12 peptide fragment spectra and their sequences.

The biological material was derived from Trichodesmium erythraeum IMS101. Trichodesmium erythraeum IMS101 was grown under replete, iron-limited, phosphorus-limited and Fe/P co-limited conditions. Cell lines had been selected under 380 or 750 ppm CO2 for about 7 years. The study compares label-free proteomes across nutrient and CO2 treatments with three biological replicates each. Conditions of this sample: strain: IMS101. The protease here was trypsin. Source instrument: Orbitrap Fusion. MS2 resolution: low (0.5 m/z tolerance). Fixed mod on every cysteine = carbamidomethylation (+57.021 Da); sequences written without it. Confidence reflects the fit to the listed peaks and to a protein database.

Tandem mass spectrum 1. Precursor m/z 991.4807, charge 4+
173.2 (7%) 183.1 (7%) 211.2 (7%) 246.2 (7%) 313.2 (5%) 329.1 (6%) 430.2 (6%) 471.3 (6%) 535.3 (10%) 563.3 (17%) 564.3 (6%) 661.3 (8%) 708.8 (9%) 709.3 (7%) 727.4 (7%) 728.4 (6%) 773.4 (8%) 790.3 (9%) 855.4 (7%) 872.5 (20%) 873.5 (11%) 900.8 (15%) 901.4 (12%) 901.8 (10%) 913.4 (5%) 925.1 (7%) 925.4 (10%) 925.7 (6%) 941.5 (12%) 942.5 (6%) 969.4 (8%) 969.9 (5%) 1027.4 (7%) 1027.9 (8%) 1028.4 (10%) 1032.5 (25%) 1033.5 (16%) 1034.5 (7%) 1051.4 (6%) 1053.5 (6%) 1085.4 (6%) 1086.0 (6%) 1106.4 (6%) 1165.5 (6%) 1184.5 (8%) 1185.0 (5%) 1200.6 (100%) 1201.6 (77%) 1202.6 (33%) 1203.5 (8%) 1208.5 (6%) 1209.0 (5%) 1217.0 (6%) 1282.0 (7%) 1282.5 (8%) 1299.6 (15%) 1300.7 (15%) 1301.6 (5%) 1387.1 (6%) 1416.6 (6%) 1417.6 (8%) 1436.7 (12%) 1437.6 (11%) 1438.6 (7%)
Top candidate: AIQLHPLVCPAFNADFDGDQM(ox)AVHVPLSLESQAEAR
Assignment confidence: 90%
Fragment annotation: 246.2 y2+, 313.2 b3+, 535.3 a5+, 563.3 b5+, 564.3 b5+ isotope, 661.3 y6+, 773.4 b7+, 790.3 y7+, 855.4 b8-NH3+, 872.5 b8+, 873.5 b8+ isotope, 941.5 y17++, 1027.9 y19++, 1032.5 b9+, 1033.5 b9+ isotope, 1200.6 y11+ or b11+, 1282.5 y12-NH3+, 1299.6 y12+, 1300.7 y12+ isotope, 1417.6 y26++, 1436.7 y13+, 1437.6 y13+ isotope

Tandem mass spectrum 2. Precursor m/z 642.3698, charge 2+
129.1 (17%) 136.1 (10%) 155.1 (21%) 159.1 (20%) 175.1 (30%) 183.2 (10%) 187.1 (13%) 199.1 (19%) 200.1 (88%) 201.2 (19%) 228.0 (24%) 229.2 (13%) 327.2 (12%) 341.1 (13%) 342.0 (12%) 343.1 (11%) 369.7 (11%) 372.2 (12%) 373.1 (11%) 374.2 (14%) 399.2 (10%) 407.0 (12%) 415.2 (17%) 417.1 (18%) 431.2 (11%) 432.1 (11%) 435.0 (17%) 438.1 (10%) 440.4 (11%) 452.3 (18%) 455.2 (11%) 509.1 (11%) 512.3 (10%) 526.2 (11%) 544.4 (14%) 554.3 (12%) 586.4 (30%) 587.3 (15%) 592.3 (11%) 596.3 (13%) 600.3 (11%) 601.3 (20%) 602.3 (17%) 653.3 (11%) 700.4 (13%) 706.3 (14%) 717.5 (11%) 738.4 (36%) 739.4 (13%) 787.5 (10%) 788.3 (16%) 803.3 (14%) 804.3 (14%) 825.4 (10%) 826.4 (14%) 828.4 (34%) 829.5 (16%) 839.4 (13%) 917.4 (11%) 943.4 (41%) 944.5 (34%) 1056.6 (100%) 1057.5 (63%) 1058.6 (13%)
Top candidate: NILDELGLLQR
Assignment confidence: 99%
Fragment annotation: 175.1 y1+, 200.1 a2+, 228.0 b2+, 341.1 b3+, 399.2 y3-NH3+, 512.3 y4-NH3+, 586.4 y5+, 587.3 y5+ isotope, 828.4 y7+, 829.5 y7+ isotope, 943.4 y8+, 1056.6 y9+, 1057.5 y9+ isotope

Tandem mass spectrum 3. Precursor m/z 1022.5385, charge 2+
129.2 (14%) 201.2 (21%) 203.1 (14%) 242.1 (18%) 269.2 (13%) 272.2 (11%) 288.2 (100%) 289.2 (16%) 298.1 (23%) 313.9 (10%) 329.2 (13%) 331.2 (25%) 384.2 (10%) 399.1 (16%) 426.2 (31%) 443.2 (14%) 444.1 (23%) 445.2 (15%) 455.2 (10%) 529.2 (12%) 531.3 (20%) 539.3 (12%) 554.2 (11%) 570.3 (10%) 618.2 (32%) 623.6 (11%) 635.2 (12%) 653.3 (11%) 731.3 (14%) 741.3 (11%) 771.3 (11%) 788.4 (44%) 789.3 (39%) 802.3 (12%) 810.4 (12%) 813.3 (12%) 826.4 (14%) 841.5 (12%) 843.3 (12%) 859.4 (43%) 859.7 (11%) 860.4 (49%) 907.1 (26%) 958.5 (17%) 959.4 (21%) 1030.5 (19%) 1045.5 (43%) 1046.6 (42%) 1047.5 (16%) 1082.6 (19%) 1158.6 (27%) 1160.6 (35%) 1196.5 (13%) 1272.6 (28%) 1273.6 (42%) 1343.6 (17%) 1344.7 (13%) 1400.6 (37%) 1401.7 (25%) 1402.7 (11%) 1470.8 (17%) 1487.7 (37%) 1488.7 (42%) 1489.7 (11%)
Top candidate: LSDAGLSGANLSVAGLSGADLR
Assignment confidence: 99%
Fragment annotation: 201.2 b2+, 288.2 y2+, 298.1 b3-H2O+, 426.2 b5-H2O+, 444.1 b5+, 529.2 a6+, 531.3 y5+, 539.3 b6-H2O+, 618.2 y6+, 731.3 y7+, 771.3 y8-NH3+, 788.4 y8+, 859.4 y9+, 958.5 y10+, 1045.5 y11+, 1158.6 y12+, 1272.6 y13+, 1343.6 y14+, 1344.7 y14+ isotope, 1400.6 y15+, 1401.7 y15+ isotope, 1487.7 y16+, 1488.7 y16+ isotope

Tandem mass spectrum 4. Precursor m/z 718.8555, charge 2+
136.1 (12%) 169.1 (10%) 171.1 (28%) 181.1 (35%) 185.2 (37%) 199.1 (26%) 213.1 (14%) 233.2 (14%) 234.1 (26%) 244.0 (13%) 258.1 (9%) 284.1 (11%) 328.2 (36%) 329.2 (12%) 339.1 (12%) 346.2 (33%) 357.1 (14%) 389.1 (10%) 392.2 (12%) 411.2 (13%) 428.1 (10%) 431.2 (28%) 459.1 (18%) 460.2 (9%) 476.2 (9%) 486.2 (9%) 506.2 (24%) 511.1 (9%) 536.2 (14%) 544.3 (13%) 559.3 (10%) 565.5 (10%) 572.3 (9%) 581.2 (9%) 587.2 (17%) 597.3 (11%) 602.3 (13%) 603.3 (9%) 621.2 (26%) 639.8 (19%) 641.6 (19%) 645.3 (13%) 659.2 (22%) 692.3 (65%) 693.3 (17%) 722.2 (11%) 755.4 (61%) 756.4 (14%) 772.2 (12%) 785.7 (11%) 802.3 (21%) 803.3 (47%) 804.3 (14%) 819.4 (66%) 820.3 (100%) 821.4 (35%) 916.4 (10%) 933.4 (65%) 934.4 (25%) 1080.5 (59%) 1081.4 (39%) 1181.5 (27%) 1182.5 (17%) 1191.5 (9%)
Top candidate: SAPTFLQADNSASK
Assignment confidence: 99%
Fragment annotation: 234.1 y2+, 339.1 b4-H2O+, 357.1 b4+, 392.2 y4+, 476.2 a5+, 486.2 b5-H2O+, 506.2 y5+, 621.2 y6+, 639.8 y12++, 692.3 y7+, 693.3 y7+ isotope, 802.3 y8-H2O+, 803.3 y8-NH3+, 804.3 y8-NH3+ isotope, 820.3 y8+, 821.4 y8+ isotope, 916.4 y9-NH3+, 933.4 y9+, 934.4 y9+ isotope, 1080.5 y10+, 1081.4 y10+ isotope, 1181.5 y11+, 1182.5 y11+ isotope

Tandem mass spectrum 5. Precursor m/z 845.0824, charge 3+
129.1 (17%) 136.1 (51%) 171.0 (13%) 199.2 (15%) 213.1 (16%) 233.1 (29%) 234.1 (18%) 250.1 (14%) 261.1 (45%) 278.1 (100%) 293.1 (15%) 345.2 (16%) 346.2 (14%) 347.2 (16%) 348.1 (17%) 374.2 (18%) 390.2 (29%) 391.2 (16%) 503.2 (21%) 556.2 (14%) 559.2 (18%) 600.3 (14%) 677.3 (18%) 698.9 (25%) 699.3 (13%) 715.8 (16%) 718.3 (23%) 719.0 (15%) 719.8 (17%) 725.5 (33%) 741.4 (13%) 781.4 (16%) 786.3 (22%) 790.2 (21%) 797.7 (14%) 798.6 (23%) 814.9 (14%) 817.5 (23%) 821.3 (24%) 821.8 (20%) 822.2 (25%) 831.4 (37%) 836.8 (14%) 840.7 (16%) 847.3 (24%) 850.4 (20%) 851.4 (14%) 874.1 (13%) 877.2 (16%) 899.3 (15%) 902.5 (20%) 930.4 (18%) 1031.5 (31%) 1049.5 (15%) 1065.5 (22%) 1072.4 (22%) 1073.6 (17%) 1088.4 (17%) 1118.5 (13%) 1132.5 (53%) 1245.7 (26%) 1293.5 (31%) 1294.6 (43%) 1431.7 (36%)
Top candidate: YNLPYELPLHPDNTSNGNFLSK
Assignment confidence: 90%
Fragment annotation: 129.1 y1-H2O+, 136.1 imm. Y, 250.1 a2+, 261.1 b2-NH3+, 278.1 b2+, 347.2 y3+, 374.2 b3-NH3+, 715.8 y13++, 821.3 y15++, 1072.4 y19++, 1293.5 y12+

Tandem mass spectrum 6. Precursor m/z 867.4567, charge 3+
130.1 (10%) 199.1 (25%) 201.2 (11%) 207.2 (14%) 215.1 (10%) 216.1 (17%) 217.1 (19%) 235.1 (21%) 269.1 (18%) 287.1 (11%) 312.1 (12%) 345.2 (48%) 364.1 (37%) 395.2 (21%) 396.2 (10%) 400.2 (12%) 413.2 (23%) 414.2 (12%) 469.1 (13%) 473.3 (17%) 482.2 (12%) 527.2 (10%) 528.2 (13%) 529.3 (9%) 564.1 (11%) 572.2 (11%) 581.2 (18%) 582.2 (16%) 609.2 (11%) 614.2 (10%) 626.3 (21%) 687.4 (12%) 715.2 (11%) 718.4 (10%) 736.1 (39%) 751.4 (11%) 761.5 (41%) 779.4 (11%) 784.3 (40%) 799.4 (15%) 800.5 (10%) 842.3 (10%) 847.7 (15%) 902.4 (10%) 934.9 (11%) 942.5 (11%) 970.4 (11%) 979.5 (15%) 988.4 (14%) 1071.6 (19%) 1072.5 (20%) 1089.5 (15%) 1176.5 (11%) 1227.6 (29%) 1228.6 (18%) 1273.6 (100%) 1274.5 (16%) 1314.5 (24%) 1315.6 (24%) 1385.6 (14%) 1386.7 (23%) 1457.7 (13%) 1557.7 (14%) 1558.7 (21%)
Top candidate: ESLTNVATNITAASGVEQNNIKPTK
Assignment confidence: 90%
Fragment annotation: 199.1 b2-H2O+, 217.1 b2+, 312.1 b3-H2O+, 345.2 y3+, 413.2 b4-H2O+, 473.3 y4+, 528.2 b5-NH3+, 626.3 b6-H2O+, 687.4 b14++ or a7+, 779.4 y15++, 799.4 b8-NH3+, 800.5 b8-NH3+ isotope, 902.4 a9+, 942.5 y8+, 979.5 y19++, 1071.6 y9+, 1227.6 y11+ or b24++, 1314.5 y12+, 1315.6 y12+ isotope, 1385.6 y13+

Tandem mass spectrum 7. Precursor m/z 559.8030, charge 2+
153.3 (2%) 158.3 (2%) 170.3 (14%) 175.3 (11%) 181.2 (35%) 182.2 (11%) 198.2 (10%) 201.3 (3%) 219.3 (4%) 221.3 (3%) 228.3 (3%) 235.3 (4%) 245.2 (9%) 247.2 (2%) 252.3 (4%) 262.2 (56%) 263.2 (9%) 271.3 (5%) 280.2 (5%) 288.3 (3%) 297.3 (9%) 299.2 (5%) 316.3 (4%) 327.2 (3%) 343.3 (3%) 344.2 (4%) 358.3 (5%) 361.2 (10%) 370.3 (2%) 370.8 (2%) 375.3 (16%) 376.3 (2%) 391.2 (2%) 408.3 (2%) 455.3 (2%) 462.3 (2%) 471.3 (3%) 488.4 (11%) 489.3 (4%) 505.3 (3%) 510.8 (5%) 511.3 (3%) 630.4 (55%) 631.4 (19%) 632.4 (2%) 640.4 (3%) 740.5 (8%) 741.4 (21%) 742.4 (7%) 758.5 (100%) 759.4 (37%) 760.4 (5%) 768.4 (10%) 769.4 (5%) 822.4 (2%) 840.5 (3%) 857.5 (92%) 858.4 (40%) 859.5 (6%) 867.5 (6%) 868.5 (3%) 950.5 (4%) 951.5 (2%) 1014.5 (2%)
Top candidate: NM(ox)VQAAISLR
Assignment confidence: 99%
Fragment annotation: 175.3 y1+, 245.2 b2-NH3+, 262.2 b2+, 280.2 y5++, 288.3 y2+, 343.3 b3-H2O+, 344.2 b3-NH3+, 358.3 y3-NH3+, 361.2 b3+, 375.3 y3+, 376.3 y3+ isotope, 488.4 y4+, 630.4 y6+, 740.5 y7-H2O+, 741.4 y7-NH3+, 742.4 y7-NH3+ isotope, 758.5 y7+, 759.4 y7+ isotope, 857.5 y8+, 858.4 y8+ isotope

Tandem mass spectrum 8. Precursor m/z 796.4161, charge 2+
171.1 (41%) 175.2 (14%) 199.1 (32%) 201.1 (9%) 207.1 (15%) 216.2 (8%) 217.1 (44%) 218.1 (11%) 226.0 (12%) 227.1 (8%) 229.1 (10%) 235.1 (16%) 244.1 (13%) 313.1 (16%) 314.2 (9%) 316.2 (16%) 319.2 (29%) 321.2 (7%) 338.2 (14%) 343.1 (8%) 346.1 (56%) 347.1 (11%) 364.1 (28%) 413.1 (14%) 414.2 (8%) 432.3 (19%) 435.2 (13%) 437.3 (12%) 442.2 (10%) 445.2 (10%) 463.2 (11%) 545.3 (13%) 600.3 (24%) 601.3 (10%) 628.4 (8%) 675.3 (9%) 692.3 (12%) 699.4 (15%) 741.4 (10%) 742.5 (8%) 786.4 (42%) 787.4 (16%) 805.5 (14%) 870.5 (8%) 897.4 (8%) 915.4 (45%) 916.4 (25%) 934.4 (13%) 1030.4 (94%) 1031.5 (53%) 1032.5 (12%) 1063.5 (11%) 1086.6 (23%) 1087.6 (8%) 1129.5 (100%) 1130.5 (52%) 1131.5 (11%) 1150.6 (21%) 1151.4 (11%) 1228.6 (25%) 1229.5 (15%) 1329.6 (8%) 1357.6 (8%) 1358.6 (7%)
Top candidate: VVNESEELM(ox)IITAK
Assignment confidence: 99%
Fragment annotation: 171.1 a2+, 199.1 b2+, 201.1 y2-NH3+, 218.1 y2+, 313.1 b3+, 319.2 y3+, 432.3 y4+, 442.2 b4+, 545.3 y5+, 675.3 y6-NH3+, 692.3 y6+, 805.5 y7+, 934.4 y8+, 1030.4 b9-NH3+, 1031.5 b9-NH3+ isotope, 1063.5 y9+, 1150.6 y10+, 1151.4 y10+ isotope, 1357.6 b12-NH3+, 1358.6 b12-NH3+ isotope

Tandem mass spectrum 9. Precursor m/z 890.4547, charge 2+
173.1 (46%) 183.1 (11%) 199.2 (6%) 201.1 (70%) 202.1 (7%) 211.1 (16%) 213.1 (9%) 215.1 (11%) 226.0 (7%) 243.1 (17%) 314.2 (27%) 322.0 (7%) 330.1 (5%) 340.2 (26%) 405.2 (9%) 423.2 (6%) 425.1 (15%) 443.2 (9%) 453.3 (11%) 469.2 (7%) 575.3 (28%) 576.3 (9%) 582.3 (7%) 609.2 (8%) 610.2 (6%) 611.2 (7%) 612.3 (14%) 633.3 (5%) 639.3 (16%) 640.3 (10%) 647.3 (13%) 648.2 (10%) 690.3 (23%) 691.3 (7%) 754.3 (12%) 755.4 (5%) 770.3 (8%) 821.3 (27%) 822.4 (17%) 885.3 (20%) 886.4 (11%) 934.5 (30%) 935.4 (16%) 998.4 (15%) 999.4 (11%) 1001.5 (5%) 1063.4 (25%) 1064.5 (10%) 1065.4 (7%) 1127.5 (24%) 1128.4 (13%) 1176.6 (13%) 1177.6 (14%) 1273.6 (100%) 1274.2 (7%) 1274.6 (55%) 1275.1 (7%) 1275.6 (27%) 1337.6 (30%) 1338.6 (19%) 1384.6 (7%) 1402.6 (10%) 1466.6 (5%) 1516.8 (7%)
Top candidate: TVLEPLELMDAVFM(ox)R
Assignment confidence: 99%
Fragment annotation: 173.1 a2+, 183.1 b2-H2O+, 201.1 b2+, 314.2 b3+, 322.0 y2+, 425.1 b4-H2O+, 443.2 b4+, 469.2 y3+, 639.3 y5+, 754.3 y6+, 755.4 y6+ isotope, 885.3 y7+, 886.4 y7+ isotope, 998.4 y8+, 999.4 y8+ isotope, 1127.5 y9+, 1128.4 y9+ isotope, 1337.6 y11+, 1338.6 y11+ isotope, 1466.6 y12+

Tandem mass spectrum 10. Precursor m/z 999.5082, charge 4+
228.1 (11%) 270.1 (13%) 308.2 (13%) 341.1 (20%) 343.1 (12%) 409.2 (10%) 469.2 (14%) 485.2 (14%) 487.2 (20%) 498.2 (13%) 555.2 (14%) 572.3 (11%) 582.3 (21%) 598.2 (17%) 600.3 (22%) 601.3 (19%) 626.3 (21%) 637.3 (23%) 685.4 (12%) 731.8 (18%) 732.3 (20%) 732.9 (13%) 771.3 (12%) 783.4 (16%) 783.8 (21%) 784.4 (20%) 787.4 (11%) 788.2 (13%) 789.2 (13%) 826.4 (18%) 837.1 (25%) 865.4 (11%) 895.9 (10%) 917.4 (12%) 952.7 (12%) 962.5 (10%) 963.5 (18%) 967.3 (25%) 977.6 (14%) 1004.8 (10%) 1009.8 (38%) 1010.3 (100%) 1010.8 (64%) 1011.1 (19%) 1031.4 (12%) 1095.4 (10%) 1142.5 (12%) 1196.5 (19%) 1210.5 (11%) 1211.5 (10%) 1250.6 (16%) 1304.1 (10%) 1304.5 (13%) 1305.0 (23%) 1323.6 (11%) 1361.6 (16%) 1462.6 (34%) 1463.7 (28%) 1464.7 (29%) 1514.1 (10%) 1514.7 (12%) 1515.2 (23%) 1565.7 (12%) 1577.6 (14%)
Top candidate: DGSLGGIIVGVPPIITDGGNDDNLKDPDTSVHVEIFYR
Assignment confidence: 90%
Fragment annotation: 469.2 b6-H2O+, 485.2 y3+, 487.2 b6+, 572.3 a7+, 582.3 b7-H2O+, 598.2 y4+, 600.3 b7+, 731.8 y12++, 784.4 a9+, 826.4 y6+, 963.5 y7+, 977.6 y26+++, 1010.3 y27+++, 1250.6 y10+, 1304.1 y23++, 1462.6 y12+, 1463.7 y12+ isotope, 1514.1 y27++, 1577.6 y13+

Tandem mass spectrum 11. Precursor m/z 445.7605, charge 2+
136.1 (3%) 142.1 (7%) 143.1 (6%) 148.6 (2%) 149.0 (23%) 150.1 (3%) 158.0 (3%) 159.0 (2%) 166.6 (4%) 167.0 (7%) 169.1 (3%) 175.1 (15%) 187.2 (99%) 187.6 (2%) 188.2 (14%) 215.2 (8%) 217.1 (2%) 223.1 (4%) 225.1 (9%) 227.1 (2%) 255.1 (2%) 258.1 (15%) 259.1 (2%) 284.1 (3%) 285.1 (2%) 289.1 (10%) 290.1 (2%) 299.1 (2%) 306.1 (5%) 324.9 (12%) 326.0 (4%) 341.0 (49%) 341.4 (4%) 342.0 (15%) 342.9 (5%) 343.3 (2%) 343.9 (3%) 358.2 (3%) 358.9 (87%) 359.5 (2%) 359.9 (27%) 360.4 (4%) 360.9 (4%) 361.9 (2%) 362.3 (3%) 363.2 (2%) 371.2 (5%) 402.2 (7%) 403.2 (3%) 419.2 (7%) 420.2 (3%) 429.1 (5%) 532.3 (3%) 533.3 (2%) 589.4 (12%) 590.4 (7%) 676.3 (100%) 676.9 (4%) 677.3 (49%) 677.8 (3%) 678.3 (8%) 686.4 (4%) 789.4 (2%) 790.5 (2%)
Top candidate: TISGIIMR
Assignment confidence: 99%
Fragment annotation: 175.1 y1+, 187.2 a2+, 215.2 b2+, 284.1 b3-H2O+, 289.1 y2-NH3+, 306.1 y2+, 402.2 y3-NH3+, 403.2 y3-NH3+ isotope, 419.2 y3+, 532.3 y4+, 589.4 y5+, 676.3 y6+, 789.4 y7+

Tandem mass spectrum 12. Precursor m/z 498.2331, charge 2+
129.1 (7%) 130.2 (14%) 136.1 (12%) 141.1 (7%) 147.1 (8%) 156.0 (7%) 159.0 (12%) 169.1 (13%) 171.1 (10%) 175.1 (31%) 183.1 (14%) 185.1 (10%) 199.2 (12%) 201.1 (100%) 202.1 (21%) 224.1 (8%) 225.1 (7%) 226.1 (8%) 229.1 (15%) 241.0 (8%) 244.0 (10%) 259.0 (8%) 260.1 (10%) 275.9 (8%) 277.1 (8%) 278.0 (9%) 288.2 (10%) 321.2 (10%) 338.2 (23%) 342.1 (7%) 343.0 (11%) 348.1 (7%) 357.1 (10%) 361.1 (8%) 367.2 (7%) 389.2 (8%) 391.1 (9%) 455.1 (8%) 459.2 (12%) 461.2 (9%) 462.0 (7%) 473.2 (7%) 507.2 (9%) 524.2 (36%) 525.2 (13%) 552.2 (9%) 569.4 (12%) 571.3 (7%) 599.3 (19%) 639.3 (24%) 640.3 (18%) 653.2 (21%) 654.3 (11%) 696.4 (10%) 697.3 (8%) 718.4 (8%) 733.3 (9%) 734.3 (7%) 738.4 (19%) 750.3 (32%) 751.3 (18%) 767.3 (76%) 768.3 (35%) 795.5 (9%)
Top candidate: DLNEWYR
Assignment confidence: 99%
Fragment annotation: 136.1 imm. Y, 159.0 imm. W, 175.1 y1+, 201.1 a2+, 229.1 b2+, 338.2 y2+, 343.0 b3+, 455.1 b4-NH3+, 507.2 y3-NH3+, 524.2 y3+, 525.2 y3+ isotope, 653.2 y4+, 654.3 y4+ isotope, 750.3 y5-NH3+, 751.3 y5-NH3+ isotope, 767.3 y5+, 768.3 y5+ isotope